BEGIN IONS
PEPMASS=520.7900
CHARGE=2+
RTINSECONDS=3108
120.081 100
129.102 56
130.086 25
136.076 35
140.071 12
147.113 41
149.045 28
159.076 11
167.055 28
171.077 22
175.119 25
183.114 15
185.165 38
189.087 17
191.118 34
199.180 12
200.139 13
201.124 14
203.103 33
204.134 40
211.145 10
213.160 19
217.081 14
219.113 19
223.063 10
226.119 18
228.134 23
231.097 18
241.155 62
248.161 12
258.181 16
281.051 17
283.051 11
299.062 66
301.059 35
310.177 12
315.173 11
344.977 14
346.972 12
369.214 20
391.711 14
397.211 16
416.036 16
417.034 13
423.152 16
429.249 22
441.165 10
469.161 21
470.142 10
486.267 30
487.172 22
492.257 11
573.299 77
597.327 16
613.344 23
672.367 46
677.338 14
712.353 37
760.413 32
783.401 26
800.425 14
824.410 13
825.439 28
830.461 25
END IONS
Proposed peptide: (fo)-IVQVSGPQGK 0.85
Molecular formula: C45H77N13O15
Matched intensity: 31%
Bonds covered: 7 of 9
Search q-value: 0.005
Source protein: Large ribosomal subunit protein uL6c (rpl6, A0A6B7IKA3)
Protein positions: 23-32
Precursor neutral mass: 1039.565 Da
Order not shown by the fragments: I1-V2, P7-Q8
Interpreted peaks: y(1) +K = 147.11; y(2) +G = 204.13; y(4) +PQ = 429.25; y(5) +G = 486.27; y(6) +S = 573.30; y(7) +V = 672.37; y(8) +Q = 800.43; b(2) +(fo)-IV = 241.16; b(3) +Q = 369.21; y(1)-H2O = 129.10; y(1)-NH3 = 130.09; y(8)-NH3 = 783.40; y(8)-H2O^2+ = 391.71; a(2) = 213.16

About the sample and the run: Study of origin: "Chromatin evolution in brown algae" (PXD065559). Sample conditions: organism: Undaria pinnatifida; medium: Provasoli enriched seawater; extract: acid-extracted histones, in-gel trypsin digest; method: Orbitrap Astral, data-dependent acquisition. Protease used: trypsin. Fragmentation was done with HCD.